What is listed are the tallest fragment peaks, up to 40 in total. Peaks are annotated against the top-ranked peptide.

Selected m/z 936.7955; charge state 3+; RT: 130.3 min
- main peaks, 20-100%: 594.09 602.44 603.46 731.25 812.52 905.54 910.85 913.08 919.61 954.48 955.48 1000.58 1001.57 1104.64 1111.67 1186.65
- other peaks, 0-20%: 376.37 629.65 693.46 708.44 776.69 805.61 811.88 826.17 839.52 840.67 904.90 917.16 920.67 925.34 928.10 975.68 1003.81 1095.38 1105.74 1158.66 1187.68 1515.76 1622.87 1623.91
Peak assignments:
376.37,y1 +K(tmt)
602.44,y3 +PE
1000.58,y7
1186.65,y9 +GT(fo)
594.09,y9²⁺
629.65,y10²⁺ +A
805.61,b5
975.68,b7 +GL
1104.64,b8 +E
776.69,b12²⁺
1622.87,b13 +A
811.88,b13²⁺
840.67,b14²⁺ +G
904.90,b15²⁺ +T(fo)
1111.67,y8-H2O
603.46,y3 M+1
1001.57,y7 M+1
1105.74,b8 M+1
1187.68,y9 M+1
1623.91,b13 M+1
Candidate peptides:
* (tmt)-VDPTYGLESSC(cam)IAGT(fo)GPDEPEK(tmt) (confidence 0.35)

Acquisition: The sample material stems from Homo sapiens. The sample: run type: fraction series; strain: Jurkat; material: cells; health: T-cell acute lymphoblastic leukemia cell line; time: 4 hours; tmt channels: vehicle (DMSO) x3, ALV1 1 µM, ALV2 1 µM; fraction: 24. Digested with trypsin. Peptides were fragmented with CID and the spectra were recorded on Orbitrap Fusion Lumos. Fragment tolerance: 0.5 m/z.